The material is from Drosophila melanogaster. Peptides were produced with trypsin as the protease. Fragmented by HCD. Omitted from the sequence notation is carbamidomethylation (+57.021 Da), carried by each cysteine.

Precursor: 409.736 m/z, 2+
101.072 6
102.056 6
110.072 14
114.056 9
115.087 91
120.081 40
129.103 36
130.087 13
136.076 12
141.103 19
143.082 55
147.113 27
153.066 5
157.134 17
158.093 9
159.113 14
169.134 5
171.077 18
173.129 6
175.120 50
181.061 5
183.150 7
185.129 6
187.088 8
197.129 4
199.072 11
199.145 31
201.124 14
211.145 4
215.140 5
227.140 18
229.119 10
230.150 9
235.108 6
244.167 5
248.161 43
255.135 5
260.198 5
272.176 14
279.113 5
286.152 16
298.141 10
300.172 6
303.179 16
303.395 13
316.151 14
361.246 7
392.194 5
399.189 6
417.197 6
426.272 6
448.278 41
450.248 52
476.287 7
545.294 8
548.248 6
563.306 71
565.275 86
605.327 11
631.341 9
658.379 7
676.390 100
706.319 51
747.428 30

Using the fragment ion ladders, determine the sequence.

A neutral mass of 817.457 Da follows from the precursor at m/z 409.736 with charge 2+.

The y-ion series, read from the C-terminus, with a start of 19.018 (water plus a proton):
y1 147.113: +128.095 = K
y2 248.161: +101.048 = T
y3 361.246: +113.085 = L/I
y4 448.278: +87.032 = S
y5 563.306: +115.028 = D
y6 676.390: +113.084 = L/I
y7 747.428: +71.038 = A
From the last y ion to the intact peptide (MH+): 71.04 = A

The peptide matched here is AALDSLTK; its mass is calculated as 817.455 Da. Note that the steps do not separate L from I.

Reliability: very strong
Fragment annotation: 676.390: y6; 115.087: a2; 563.306: y5; 143.082: b2; 248.161: y2; 448.278: y4; 129.103: y1-18; 747.428: y7; 147.113: y1; 157.134: internal-AL-28; 316.151: internal-LDS; 201.124: internal-SL; 130.087: y1-17; 298.141: internal-LDS-18; 229.119: internal-LD; 230.150: y2-18; 545.294: y5-18; 658.379: y6-18; 361.246: y3; 417.197: internal-DSLT; 173.129: internal-SL-28; 185.129: internal-AL; 215.140: internal-LT; 197.129: internal-LT-18